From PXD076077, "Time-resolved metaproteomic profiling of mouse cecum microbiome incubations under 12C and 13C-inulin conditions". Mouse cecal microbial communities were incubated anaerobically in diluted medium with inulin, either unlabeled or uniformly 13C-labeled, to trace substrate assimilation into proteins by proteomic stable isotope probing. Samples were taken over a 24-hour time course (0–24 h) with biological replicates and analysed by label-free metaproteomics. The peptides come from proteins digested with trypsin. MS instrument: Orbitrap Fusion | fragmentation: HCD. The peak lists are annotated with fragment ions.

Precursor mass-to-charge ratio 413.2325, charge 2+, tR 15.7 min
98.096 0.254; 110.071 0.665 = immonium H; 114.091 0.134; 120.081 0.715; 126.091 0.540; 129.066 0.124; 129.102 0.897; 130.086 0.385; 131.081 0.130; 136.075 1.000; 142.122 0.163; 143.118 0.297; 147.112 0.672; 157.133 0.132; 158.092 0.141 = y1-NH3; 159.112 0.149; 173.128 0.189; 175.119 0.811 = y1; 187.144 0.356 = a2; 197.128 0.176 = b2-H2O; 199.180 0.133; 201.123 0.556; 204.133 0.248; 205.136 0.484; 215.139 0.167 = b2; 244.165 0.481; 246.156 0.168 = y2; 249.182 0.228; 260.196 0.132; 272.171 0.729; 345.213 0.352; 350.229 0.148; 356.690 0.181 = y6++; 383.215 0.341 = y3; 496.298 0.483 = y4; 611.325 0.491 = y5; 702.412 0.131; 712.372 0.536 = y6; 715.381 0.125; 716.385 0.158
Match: ITDIHAR
Confidence: 0.99
PTMs: none
Chemical formula: C35H60N12O11
Precursor mass error: -0.0 ppm
Matched intensity: 32%
Precursor neutral mass: 824.450 Da
Cleavage: one end was not made by the enzyme
Order taken from the database: none